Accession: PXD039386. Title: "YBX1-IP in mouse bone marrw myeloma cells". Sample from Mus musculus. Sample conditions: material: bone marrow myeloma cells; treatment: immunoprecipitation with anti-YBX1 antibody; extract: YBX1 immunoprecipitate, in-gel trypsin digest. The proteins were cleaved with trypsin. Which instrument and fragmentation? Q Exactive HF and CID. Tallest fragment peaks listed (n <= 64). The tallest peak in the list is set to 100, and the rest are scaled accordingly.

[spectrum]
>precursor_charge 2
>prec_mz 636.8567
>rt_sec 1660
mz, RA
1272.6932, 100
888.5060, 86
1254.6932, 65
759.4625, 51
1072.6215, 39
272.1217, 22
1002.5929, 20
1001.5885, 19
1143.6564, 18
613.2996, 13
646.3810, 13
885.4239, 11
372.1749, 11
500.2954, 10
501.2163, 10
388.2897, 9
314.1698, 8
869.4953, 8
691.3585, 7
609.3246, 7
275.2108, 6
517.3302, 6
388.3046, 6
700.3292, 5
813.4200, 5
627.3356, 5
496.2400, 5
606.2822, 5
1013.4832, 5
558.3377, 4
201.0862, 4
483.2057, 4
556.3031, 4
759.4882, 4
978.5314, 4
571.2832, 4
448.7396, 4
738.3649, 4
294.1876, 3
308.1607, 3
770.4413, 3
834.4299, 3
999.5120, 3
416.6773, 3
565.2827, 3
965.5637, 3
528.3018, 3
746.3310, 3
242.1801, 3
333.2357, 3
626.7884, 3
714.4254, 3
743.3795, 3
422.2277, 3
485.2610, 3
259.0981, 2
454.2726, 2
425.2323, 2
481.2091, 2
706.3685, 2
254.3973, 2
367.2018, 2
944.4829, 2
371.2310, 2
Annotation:
275.2108  y2+ +KK
388.2897  y3+ +L
517.3302  y4+ +E
646.3810  y5+ +E
759.4625  y6+ +L
888.5060  y7+ +E
1001.5885  y8+ +L
1072.6215  y9+ +A
1143.6564  y10+ +A
201.0862  b2+ +EA
272.1217  b3+ +A
627.3356  b6+ +LEL
885.4239  b8+ +EE
371.2310  y6-H2O++
528.3018  y9-NH3++
367.2018  b4-H2O+
496.2400  b5-H2O+
609.3246  b6-H2O+
738.3649  b7-H2O+
314.1698  int(ALE)
372.1749  int(ELE)
485.2610  int(LELE)
501.2163  int(ELEE)
1002.5929  y8+ isotope
Peptide call: EAALELEELKK
Confidence: high
Molecular formula: C56H97N13O20
Calculated mass: 1271.6973 Da
Error: +1.2 ppm
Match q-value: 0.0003
Taxon: Mus musculus
Measured neutral mass: 1271.699 Da
Termini: one end was not made by the enzyme
Residues whose order the peaks leave open: none